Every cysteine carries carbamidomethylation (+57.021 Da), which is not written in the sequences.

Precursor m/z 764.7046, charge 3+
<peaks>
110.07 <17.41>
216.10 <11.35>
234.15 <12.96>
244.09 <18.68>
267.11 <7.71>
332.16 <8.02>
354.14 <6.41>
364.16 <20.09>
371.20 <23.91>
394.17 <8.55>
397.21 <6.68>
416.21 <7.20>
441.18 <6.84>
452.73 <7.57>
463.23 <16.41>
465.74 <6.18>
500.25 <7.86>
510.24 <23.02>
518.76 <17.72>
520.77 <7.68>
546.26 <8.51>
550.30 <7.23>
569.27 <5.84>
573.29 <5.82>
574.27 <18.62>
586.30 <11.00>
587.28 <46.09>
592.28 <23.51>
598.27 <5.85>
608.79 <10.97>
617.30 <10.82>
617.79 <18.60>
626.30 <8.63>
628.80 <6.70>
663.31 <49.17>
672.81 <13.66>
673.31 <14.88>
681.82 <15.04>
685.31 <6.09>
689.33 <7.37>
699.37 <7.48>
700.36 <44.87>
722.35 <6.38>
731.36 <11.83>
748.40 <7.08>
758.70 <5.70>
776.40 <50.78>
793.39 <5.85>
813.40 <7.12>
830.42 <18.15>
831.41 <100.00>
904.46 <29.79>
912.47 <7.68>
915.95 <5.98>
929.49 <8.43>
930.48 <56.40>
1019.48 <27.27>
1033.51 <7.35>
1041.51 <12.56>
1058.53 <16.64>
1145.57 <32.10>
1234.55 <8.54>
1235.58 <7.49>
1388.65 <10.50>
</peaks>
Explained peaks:
- y2, 234.15
- y3, 371.20
- y4, 500.25
- y5, 587.28
- y6, 700.36
- y7, 831.41
- y7(2+), 416.21
- y8, 930.48
- y8(2+), 465.74
- y9, 1058.53
- y10, 1145.57
- y10(2+), 573.29
- y12, 1388.65
- y18(2+), 1033.51
- b3, 364.16
- b4, 463.23
- b5, 592.28
- b6, 663.31
- b6(2+), 332.16
- b7, 776.40
- b8, 904.46
- b8(2+), 452.73
- b9, 1019.48
- b9(2+), 510.24
- b10(2+), 574.27
- b11(2+), 617.79
- b12(2+), 681.82
- b13(2+), 731.36
- y5-H2O, 569.27
- y7-H2O, 813.40
- y8-H2O, 912.47
- y9-NH3, 1041.51
- y9-H2O(2+), 520.77
- y11-NH3(2+), 628.80
- b11-H2O(2+), 608.79
- b12-H2O(2+), 672.81
- b12-NH3(2+), 673.31
- b13-H2O(2+), 722.35
- a7, 748.40
- prec-H2O(3+), 758.70
- QS internal, 216.10
- QD internal, 244.09
- EH internal, 267.11
- SQ[Deamidated]H internal, 354.14
- SQ[Deamidated]HS internal, 441.18
- immonium H, 110.07
First choice: PEHVEALQDQSQVMLSQ[Deamidated]HSK 0.99
Elemental formula: C96H154N28O35S
Calculated mass: 2291.0852 Da
Mass error: +2.9 ppm
Cleavages seen: 17 of 19
Protein match: Photoreceptor-specific nuclear receptor (NR2E3, Q9Y5X4)
Species: Homo sapiens

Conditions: Source organism: Homo sapiens. Fragmentation type: HCD.